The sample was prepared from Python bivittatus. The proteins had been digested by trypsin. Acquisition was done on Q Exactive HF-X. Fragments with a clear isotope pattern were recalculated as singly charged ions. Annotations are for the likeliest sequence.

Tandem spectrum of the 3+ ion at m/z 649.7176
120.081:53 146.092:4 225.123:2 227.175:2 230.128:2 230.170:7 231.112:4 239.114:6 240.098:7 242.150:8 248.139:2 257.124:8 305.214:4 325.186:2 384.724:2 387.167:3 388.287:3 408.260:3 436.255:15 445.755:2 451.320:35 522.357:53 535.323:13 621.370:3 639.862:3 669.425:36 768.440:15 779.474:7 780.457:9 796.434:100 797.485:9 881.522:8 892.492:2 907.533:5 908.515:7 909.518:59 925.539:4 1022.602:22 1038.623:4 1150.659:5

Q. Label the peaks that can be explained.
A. 451.320 = y1, 522.357 = y2, 669.425 = y3, 797.485 = y4, 925.539 = y5, 1038.623 = y6, 436.255 = b1, 535.323 = b2, 796.434 = b4, 909.518 = b5, 1022.602 = b6, 1150.659 = b7, 779.474 = y4-H2O, 780.457 = y4-NH3, 908.515 = y5-NH3, 892.492 = b5-NH3, 408.260 = a1, 621.370 = a3, 768.440 = a4, 881.522 = a5, 227.175 = int LL, 242.150 = int LQ, 257.124 = int QQ, 120.081 = imm F, 305.214 = tag ion

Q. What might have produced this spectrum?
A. [+304.2071]-MVNFLLQQFAK[+304.2071]
Match confidence: very high

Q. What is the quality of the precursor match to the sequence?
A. Expected m/z 649.7176; deviation +0.1 ppm.

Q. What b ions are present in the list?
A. b1, b2, b4, b5, b6 and b7.

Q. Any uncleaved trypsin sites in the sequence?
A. Missed cleavages: none.

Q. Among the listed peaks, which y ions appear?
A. y1, y2, y3, y4, y5 and y6.